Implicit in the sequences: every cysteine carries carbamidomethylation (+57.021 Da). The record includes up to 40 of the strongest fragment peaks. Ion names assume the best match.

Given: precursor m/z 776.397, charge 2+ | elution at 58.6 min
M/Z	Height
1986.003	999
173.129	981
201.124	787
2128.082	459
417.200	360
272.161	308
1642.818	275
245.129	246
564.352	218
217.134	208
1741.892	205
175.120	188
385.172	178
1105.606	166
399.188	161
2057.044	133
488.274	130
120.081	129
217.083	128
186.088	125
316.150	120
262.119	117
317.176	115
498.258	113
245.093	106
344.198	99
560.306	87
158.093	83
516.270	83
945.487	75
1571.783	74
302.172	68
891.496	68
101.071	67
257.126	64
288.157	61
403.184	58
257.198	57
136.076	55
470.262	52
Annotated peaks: 101.071 = imm(Q) | 120.081 = imm(F) | 158.093 = a2 | 186.088 = b2 | 257.126 = b3 | 560.306 = y5 | 891.496 = y8
Possible peptides:
- NAAEFQAFIGENIK, 0.90
Matched intensity: 8%
Cleavages seen: 4 of 13
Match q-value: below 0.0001
Source protein: Ribosome maturation factor RimP (rimP, A0AA87THJ1)
Protein positions: 90-103
Precursor neutral mass: 1550.779 Da
Probable second peptide in the scan: TVAAPFVATYSDVNRGDYLIR/3 at m/z 776.74, with 175.120 = y1 | 201.124 = b2 | 272.161 = b3 | 564.352 = y4 | 1105.606 = y9 | 1571.783 = y13 | 1642.818 = y14 | 1741.892 = y15 | 1986.003 = y17 | 2057.044 = y18 | 2128.082 = y19

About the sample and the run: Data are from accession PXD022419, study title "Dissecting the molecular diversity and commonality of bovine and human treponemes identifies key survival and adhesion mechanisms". The sample: material: cell pellet. Digestion enzyme: trypsin. The mass spectrometer was Q Exactive.